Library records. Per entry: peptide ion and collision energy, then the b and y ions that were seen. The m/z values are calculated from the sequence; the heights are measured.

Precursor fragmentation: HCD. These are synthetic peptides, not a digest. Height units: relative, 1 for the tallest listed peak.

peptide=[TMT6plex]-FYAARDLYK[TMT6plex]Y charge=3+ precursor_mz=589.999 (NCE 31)
1) 702.40; 1.00 = y3
2) 539.34; 0.95 = y2
3) 477.26; 0.79 = b6++
4) 815.49; 0.65 = y4
5) 611.34; 0.56 = b3
6) 930.51; 0.46 = y5
7) 696.38; 0.40 = y9++
8) 682.38; 0.37 = b4
9) 419.74; 0.27 = b5++
10) 377.24; 0.21 = b1
11) 614.85; 0.12 = y8++
12) 182.08; 0.08 = y1

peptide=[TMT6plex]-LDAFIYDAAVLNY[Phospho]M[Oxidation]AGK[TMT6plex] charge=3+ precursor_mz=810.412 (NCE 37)
1) 789.47; 1.00 = b5
2) 676.39; 0.99 = b4
3) 433.30; 0.69 = y2
4) 376.28; 0.55 = y1
5) 504.33; 0.54 = y3
6) 1067.56; 0.41 = b7
7) 1209.64; 0.29 = b9
8) 1138.60; 0.24 = b8
9) 651.37; 0.19 = y4
10) 458.28; 0.14 = b2
11) 343.25; 0.13 = b1
12) 1008.44; 0.13 = y6
13) 894.40; 0.11 = y5
14) 1121.53; 0.11 = y7
15) 1308.70; 0.11 = b10
16) 952.53; 0.10 = b6
17) 561.27; 0.06 = y7++

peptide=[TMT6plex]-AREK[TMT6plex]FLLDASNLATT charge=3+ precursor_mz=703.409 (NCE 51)
1) 716.44; 1.00 = b8++
2) 120.07; 0.56 = y1
3) 602.38; 0.29 = b6++
4) 221.11; 0.27 = y2
5) 545.84; 0.24 = b5++
6) 586.35; 0.24 = b3
7) 301.21; 0.22 = b1
8) 658.93; 0.19 = b7++
9) 457.31; 0.16 = b2
10) 472.31; 0.12 = b4++
11) 1203.76; 0.11 = b6
12) 751.96; 0.07 = b9++
13) 229.16; 0.03 = b2++

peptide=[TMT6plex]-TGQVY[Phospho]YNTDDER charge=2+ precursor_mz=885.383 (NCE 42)
1) 304.16; 1.00 = y2
2) 175.12; 0.42 = y1
3) 516.30; 0.34 = b3
4) 419.19; 0.25 = y3
5) 615.37; 0.22 = b4
6) 331.22; 0.13 = b1
7) 388.24; 0.11 = b2
8) 858.40; 0.10 = b5
9) 534.22; 0.03 = y4
10) 635.26; 0.03 = y5
11) 749.31; 0.03 = y6
12) 912.37; 0.03 = y7
13) 1021.46; 0.02 = b6
14) 1135.50; 0.02 = b7
15) 1155.40; 0.01 = y8

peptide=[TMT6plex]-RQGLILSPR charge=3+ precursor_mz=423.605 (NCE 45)
1) 175.12; 1.00 = y1
2) 472.29; 0.81 = y4
3) 272.17; 0.60 = y2
4) 342.72; 0.60 = b4++
5) 359.20; 0.49 = y3
6) 386.27; 0.49 = b1
7) 286.18; 0.44 = b3++
8) 684.44; 0.39 = b4
9) 585.37; 0.38 = y5
10) 399.26; 0.36 = b5++
11) 193.64; 0.24 = b1++
12) 571.35; 0.19 = b3
13) 755.48; 0.15 = y7
14) 797.52; 0.15 = b5
15) 257.67; 0.10 = b2++
16) 883.54; 0.10 = y8
17) 455.81; 0.08 = b6++
18) 499.32; 0.08 = b7++
19) 698.46; 0.06 = y6
20) 514.33; 0.03 = b2

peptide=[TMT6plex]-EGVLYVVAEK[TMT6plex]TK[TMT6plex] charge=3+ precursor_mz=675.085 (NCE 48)
1) 515.30; 1.00 = b3
2) 416.23; 0.73 = b2
3) 628.39; 0.70 = b4
4) 791.45; 0.37 = b5
5) 359.21; 0.36 = b1
6) 376.28; 0.17 = y1
7) 477.32; 0.17 = y2
8) 890.52; 0.14 = b6
9) 989.59; 0.05 = b7
10) 834.58; 0.03 = y3
11) 1034.66; 0.03 = y5
12) 1060.62; 0.02 = b8
13) 1133.73; 0.02 = y6
14) 1189.67; 0.02 = b9
15) 482.32; 0.01 = y4++
16) 963.62; 0.01 = y4

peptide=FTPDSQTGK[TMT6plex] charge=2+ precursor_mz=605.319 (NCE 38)
1) 534.34; 1.00 = y3
2) 433.30; 0.85 = y2
3) 749.44; 0.52 = y5
4) 481.26; 0.38 = y7++
5) 864.46; 0.29 = y6
6) 376.28; 0.21 = y1
7) 662.40; 0.21 = y4
8) 961.52; 0.21 = y7
9) 249.12; 0.09 = b2
10) 531.79; 0.03 = y8++

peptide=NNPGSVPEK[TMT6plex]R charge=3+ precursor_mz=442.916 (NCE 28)
1) 549.83; 1.00 = y8++
2) 379.74; 0.19 = y4++
3) 501.30; 0.19 = y7++
4) 229.09; 0.09 = b2
5) 472.79; 0.05 = y6++
6) 266.69; 0.04 = y2++
7) 429.27; 0.03 = y5++
8) 175.12; 0.01 = y1
9) 606.85; 0.01 = y9++

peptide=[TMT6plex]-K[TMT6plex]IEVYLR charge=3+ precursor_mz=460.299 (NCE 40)
1) 415.28; 1.00 = b3++
2) 175.12; 0.71 = y1
3) 464.82; 0.38 = b4++
4) 550.33; 0.17 = y4
5) 546.35; 0.16 = b5++
6) 294.22; 0.14 = b1++
7) 792.46; 0.11 = y6
8) 350.76; 0.09 = b2++
9) 679.38; 0.09 = y5
10) 602.89; 0.06 = b6++
11) 288.20; 0.05 = y2
12) 451.27; 0.05 = y3
13) 829.55; 0.05 = b3
14) 928.62; 0.03 = b4
15) 587.43; 0.02 = b1
16) 1091.69; 0.01 = b5